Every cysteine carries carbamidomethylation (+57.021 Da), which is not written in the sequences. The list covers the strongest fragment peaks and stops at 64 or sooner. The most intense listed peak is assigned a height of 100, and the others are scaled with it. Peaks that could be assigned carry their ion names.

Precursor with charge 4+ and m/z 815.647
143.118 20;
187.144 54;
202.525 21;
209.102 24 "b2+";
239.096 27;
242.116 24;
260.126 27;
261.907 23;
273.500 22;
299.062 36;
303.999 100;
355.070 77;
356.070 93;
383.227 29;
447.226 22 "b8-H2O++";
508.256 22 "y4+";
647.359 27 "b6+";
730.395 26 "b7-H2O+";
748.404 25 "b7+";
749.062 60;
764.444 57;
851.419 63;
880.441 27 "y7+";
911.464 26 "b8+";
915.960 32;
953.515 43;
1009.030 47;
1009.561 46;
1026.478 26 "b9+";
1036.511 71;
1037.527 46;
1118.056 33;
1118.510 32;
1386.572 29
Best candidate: HALPDLTYDYGALEPHICAEIMQLHHSK [good]
PTMs: only the fixed ones
Share of listed intensity explained: 17%
Bonds covered: 7 of 27
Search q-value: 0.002
Protein: Superoxide dismutase (sod2, Q6P980)
Protein positions: 28-55
Protein's organism: Danio rerio
Measured neutral mass: 3258.559 Da
Residues the ladder does not order: H1-A2, L3-L6, Y10-I21, M22-L24, H25-K28

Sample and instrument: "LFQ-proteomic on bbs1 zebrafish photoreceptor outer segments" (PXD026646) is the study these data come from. In terms of species, the sample is from Danio rerio. The sample: material: photoreceptor outer segments (retina); genotype: bbs1 knockout; time: adult, 5 months; extract: sucrose gradient enriched outer segments. Proteolytic enzyme: trypsin. Precursors were fragmented using HCD; instrument: Q Exactive HF.